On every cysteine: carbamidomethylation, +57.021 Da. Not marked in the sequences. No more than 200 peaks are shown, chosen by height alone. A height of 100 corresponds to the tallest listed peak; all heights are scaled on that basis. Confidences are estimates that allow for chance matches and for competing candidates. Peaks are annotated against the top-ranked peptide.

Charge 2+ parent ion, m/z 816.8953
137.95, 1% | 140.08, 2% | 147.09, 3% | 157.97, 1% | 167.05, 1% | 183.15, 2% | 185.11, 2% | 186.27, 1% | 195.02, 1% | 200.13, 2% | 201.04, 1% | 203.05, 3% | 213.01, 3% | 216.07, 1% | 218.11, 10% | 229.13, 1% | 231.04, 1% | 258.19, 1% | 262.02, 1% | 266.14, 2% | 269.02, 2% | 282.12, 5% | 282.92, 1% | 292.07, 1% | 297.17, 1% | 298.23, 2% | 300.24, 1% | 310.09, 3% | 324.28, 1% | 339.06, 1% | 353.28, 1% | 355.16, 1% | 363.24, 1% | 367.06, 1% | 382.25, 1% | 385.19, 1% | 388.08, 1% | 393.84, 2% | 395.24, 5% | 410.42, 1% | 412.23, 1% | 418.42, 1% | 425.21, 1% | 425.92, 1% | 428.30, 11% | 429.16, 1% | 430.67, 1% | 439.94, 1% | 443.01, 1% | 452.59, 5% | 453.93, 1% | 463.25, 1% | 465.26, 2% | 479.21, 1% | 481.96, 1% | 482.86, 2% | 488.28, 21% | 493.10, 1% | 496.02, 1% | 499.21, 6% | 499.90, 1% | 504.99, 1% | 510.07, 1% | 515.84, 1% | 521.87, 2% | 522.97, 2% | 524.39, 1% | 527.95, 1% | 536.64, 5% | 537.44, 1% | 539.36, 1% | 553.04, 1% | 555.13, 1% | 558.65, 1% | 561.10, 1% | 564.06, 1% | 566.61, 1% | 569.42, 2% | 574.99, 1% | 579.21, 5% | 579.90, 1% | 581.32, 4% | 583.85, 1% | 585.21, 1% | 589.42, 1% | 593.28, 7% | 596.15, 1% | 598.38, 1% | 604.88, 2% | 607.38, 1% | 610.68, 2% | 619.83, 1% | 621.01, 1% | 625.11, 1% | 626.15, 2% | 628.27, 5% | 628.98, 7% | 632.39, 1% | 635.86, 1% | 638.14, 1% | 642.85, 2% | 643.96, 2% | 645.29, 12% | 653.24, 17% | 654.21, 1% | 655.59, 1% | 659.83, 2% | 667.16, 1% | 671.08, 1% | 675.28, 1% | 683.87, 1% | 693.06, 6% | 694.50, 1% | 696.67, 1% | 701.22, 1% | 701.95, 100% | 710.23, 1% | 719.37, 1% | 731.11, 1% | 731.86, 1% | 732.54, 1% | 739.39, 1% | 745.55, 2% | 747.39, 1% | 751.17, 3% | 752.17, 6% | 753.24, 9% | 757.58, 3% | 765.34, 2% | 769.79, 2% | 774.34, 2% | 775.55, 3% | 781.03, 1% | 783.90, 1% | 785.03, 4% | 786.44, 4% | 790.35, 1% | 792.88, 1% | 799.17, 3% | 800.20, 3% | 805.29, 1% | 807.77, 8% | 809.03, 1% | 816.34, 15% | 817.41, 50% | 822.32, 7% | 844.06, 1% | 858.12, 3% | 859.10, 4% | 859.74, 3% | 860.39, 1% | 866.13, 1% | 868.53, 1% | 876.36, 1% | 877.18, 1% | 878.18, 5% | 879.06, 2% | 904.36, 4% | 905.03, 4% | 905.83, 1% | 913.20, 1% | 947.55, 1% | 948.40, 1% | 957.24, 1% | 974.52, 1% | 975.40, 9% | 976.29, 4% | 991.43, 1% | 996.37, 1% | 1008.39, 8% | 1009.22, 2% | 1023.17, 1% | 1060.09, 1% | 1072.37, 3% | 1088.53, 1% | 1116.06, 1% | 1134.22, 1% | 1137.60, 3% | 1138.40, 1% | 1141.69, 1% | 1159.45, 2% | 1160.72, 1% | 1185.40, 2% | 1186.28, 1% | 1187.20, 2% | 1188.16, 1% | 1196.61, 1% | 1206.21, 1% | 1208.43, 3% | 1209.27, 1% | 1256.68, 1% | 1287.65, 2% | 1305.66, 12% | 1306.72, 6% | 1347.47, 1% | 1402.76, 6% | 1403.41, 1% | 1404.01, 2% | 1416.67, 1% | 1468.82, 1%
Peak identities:
y1 147.09
a2 203.05
b2-H2O 213.01
y2 218.11
b3-H2O 310.09
y4 428.30
y4 iso1 429.16
y5 499.21
y11(2+) 569.42
y12(2+) 604.88
y6 628.27
y13(2+) 653.24
y14(2+) 701.95
precursor-H2O(2+) 807.77
y8 822.32
y10 1008.39
y10 iso1 1009.22
y11 1137.60
y12 1208.43
y12 iso1 1209.27
y13 1305.66
y13 iso1 1306.72
y14 1402.76
Peptide: ETPPAEGEGHEAPIAK [0.99]
Monoisotopic mass: 1631.7791 Da; Matched intensity: 36%; Backbone bonds with an ion: 11 of 15; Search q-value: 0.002; From protein: SH3 and PX domain-containing protein 2A (SH3PXD2A, Q5TCZ1); Residues: 360-375; Species: Homo sapiens; Order not fixed by the main ion series: E1-T2, G7-E8, G9-H10, P13-I14

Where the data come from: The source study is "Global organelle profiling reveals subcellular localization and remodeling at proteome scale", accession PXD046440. Organisms in this study: Homo sapiens and Human coronavirus OC43. The study maps the subcellular location of human proteins by immuno-capture of organelles and subcellular structures from HEK293 cells carrying CRISPR-introduced endogenous tags, followed by mass spectrometry. It also profiles how protein localization changes after infection with coronavirus OC43. A centrifugation-based nuclear/organelle/cytosol fractionation complements the immunoprecipitations. The sample: strain: HEK293; material: cells. Peptides were produced with trypsin as the protease. Measured on Orbitrap Fusion Lumos (HCD). MS2 resolution: low (0.5 m/z tolerance).